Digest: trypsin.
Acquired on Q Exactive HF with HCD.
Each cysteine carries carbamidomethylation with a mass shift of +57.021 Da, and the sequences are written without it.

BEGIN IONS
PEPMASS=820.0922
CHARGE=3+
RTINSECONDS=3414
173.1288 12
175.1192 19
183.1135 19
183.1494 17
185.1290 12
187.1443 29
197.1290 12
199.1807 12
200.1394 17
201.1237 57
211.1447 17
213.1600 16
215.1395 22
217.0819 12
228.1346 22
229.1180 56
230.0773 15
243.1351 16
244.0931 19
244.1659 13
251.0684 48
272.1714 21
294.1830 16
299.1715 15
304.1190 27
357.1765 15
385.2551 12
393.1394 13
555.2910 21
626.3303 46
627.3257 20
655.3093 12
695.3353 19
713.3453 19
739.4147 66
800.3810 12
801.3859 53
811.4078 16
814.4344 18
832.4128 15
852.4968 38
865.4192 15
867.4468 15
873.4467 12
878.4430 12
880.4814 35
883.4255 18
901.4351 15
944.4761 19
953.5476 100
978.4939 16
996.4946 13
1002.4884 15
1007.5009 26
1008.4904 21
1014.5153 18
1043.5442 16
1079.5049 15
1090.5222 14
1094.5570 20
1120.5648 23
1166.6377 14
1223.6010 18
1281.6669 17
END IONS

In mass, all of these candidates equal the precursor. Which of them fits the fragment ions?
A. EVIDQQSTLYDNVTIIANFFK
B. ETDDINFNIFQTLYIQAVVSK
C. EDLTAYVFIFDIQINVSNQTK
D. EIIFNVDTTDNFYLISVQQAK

Candidate A, EVIDQQSTLYDNVTIIANFFK. Count of matched b and y ions: 14 for A, 0 for B, 0 for C and 3 for D.

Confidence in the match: 99%
Annotation: 294.1830 -> y2+, 555.2910 -> y4+, 626.3303 -> y5+, 739.4147 -> y6+, 852.4968 -> y7+, 953.5476 -> y8+, 1166.6377 -> y10+, 1281.6669 -> y11+, 873.4467 -> y15++, 229.1180 -> b2+, 713.3453 -> b6+, 800.3810 -> b7+, 901.4351 -> b8+, 1014.5153 -> b9+, 695.3353 -> b6-H2O+, 883.4255 -> b8-H2O+, 996.4946 -> b9-H2O+, 201.1237 -> a2+, 299.1715 -> int(IAN), 357.1765 -> int(IDQ), 393.1394 -> int(YDN)